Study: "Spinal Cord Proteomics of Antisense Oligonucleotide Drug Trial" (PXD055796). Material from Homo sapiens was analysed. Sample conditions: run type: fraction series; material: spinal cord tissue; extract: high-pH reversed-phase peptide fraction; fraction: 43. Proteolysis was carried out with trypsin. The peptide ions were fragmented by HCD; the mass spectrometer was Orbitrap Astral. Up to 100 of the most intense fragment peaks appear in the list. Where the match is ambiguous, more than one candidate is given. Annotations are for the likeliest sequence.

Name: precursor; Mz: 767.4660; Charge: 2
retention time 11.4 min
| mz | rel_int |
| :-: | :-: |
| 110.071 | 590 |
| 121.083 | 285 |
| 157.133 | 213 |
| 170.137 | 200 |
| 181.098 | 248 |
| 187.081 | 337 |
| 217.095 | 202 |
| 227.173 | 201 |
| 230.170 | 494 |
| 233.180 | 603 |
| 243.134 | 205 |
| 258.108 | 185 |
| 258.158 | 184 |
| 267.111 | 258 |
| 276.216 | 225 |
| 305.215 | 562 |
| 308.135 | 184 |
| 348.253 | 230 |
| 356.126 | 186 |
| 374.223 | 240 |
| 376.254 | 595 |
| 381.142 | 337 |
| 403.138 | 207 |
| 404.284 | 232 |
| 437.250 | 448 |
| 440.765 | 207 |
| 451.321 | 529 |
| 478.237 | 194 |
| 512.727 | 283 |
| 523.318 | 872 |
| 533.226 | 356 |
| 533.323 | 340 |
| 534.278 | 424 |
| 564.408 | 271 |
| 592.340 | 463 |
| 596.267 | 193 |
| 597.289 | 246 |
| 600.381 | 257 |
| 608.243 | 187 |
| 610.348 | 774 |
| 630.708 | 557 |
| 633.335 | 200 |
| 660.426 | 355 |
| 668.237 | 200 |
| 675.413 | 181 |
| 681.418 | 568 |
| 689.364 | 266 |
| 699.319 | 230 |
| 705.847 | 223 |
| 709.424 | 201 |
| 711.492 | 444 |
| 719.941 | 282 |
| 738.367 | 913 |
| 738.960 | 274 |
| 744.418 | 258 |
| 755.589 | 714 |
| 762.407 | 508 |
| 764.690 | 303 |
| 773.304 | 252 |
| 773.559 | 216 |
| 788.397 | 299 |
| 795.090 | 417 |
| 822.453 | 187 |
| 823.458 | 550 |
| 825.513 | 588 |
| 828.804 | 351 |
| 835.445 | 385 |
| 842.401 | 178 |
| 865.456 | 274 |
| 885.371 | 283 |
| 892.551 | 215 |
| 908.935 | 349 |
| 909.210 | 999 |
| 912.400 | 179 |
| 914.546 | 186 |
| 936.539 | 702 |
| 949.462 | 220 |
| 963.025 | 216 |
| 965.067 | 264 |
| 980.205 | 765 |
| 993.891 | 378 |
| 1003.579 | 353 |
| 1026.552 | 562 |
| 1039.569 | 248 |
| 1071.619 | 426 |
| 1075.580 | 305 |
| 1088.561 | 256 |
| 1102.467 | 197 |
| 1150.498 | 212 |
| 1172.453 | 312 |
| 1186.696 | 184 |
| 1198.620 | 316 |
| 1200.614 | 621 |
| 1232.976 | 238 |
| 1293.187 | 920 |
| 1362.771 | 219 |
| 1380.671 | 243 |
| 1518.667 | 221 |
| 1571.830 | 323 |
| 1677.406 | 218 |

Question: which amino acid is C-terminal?
Lysine (K)

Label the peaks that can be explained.
451.321	y1 +K[TMTpro]
825.513	y4 +NIF
376.254	b1 +[TMTpro]-A
523.318	b2 +F
610.348	b3 +S
709.424	b4 +V
823.458	b5 +N
936.539	b6 +I
592.340	b3-18
348.253	a1
681.418	a4
305.215	intact tag

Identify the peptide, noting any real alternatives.
* [TMTpro]-AFSVNIFK[TMTpro], probability 99%

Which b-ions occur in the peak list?
b1, b2, b3, b4, b5 and b6.